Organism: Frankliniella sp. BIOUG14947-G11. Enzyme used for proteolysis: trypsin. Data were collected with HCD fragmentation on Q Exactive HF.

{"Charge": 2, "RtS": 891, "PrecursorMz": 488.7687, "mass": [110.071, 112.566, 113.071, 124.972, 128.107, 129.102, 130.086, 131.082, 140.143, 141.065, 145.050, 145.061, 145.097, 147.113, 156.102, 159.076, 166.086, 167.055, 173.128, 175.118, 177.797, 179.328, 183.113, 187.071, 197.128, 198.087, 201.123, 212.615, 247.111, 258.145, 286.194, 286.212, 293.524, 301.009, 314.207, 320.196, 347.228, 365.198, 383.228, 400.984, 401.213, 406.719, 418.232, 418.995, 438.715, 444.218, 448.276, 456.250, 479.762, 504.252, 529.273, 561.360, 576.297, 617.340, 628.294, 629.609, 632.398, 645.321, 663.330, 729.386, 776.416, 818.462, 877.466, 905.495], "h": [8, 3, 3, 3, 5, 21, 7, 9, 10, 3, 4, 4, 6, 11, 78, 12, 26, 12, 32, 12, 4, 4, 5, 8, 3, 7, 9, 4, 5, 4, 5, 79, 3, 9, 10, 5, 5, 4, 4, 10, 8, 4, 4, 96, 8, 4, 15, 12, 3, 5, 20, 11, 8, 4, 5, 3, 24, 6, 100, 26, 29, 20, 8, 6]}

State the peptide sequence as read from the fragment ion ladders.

The 2+ precursor at m/z 488.7687 corresponds to a neutral mass of 975.523 Da.

y ladder (C-terminus first), start = water + proton (19.018):
y1 147.113: +128.095 = K
y(n) 448.276: +301.163 = a gap of unknown composition
y(n) 561.360: +113.084 = L/I
y(n) 632.398: +71.038 = A
y(n) 818.462: +186.064 = possibly W, or A + D, or E + G (order not shown)
y(n) 905.495: +87.033 = S
MH+ minus the last y ion: 71.04 = A

b-ion ladder, read starting at the N-terminus, from a single proton (1.007):
b2 159.076: +158.069 = possibly A + S, or G + T (order not shown)
b(n) 729.386: +570.310 = a gap of unknown composition
Difference between MH+ less water and the last b ion: 229.13 = possibly K + T (order not shown)

The complement of y 448.276 lies 200.12 from b 729.386: possibly L/I + S, or T + V (order not shown)
The complement of y 147.113 lies 101.04 from b 729.386: T

Partial sequence: AS[186.064]AL[200.12]TK. Mass does not tell L from I, so L stands for either.

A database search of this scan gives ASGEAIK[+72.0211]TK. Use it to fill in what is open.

The gap of 186.064 is GE, calculated 186.064.
The gap of 200.12 is K[+72.0211], calculated 200.116.
Calculated mass 975.524 Da; observed 975.523 Da.

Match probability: 90%
Peak identities: b7 (729.386); y5 (632.398); y1-H2O (129.102); y7 (818.462); y3 (448.276); b2 (159.076); y1 (147.113); y4 (561.360); a2 (131.082); b3-H2O (198.087); y1-NH3 (130.086); y8 (905.495); b2-H2O (141.065); prec-H2O++ (479.762)